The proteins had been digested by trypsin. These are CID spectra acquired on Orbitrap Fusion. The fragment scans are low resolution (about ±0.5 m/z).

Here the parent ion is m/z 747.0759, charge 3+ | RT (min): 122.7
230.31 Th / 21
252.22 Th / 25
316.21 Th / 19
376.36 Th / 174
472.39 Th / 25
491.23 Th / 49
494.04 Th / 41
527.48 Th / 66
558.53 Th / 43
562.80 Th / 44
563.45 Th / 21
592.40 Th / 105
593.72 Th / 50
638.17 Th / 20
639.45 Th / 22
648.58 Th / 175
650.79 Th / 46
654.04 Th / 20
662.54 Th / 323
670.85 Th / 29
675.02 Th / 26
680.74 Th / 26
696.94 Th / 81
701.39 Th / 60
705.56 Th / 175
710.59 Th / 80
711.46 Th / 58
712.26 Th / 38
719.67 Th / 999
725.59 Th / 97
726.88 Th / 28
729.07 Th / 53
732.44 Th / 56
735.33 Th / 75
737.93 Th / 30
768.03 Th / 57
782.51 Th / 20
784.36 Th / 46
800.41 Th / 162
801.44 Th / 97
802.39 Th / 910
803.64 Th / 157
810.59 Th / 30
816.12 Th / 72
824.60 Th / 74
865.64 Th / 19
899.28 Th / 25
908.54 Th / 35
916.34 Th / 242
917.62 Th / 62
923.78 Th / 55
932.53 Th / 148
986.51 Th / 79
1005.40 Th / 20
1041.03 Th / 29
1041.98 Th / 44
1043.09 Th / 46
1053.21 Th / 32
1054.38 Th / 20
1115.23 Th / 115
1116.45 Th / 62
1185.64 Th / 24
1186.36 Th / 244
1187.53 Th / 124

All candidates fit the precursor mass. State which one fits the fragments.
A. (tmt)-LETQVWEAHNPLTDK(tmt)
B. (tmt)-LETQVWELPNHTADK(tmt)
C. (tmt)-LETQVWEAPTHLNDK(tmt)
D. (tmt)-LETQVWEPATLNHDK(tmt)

Answer: A

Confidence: near certain
Identified fragments: 376.36 y_1, 491.23 y_2, 592.40 y_3, 705.56 y_4, 802.39 y_5, 916.34 y_6, 527.48 y_7++, 562.80 y_8++, 472.39 b_2, 701.39 b_4, 800.41 b_5, 986.51 b_6, 1186.36 b_8, 593.72 b_8++, 662.54 b_9++, 719.67 b_10++, 768.03 b_11++, 824.60 b_12++, 932.53 b_14++, 784.36 y_5-H2O, 801.44 b_5 iso1, 1187.53 b_8 iso1